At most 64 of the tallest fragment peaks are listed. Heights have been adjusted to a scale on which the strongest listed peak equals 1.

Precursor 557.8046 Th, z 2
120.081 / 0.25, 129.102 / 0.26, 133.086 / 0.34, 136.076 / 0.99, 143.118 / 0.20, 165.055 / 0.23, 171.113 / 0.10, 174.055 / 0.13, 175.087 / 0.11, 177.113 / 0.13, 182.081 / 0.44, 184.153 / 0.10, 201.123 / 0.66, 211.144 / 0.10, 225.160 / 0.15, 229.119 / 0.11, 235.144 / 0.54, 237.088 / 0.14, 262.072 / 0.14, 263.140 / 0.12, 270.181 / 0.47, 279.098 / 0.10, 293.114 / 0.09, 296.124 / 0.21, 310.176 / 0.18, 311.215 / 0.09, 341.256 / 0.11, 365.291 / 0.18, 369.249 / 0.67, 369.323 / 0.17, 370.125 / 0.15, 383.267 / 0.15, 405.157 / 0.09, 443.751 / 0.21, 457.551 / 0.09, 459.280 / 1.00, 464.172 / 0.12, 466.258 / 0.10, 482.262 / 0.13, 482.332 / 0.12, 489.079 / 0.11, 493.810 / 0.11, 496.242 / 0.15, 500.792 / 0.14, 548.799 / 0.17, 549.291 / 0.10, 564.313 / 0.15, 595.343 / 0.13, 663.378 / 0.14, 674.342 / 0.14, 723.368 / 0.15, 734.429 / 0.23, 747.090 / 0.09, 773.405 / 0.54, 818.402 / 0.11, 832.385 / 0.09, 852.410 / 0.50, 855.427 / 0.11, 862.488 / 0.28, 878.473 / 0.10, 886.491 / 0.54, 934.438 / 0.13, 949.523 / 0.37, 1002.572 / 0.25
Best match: DILVRHQSF
Estimated confidence: confident
Close rivals: none
Precursor error: +1.4 ppm; Share of listed intensity explained: 26%; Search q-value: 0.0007; Protein: ATP-dependent RNA helicase DHX15 (DHX15, O43143); Position in protein: 148-156; Protein's organism: Homo sapiens
Marked peaks:
| m/z | ion |
|---|---|
| 674.342 | y_5 |
| 773.405 | y_6 +V |
| 886.491 | y_7 +L |
| 443.751 | y_7++ |
| 229.119 | b_2 +DI |
| 734.429 | b_6 |
| 862.488 | b_7 +Q |
| 949.523 | b_8 +S |
| 466.258 | b_8-H2O++ |
| 201.123 | a_2 |
| 548.799 | precursor-H2O++ |
| 549.291 | precursor-NH3++ |
| 120.081 | immonium F |

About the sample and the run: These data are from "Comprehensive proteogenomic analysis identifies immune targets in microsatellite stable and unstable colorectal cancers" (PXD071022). The sample originates from Homo sapiens. Experimental condition: material: primary tumor tissue (colon); clinical group: colorectal signet ring cell carcinoma; extract: HLA class I peptides (W6/32 immunoprecipitation). The samples were not digested with a protease. Measurements were performed with Orbitrap Ascend as the instrument.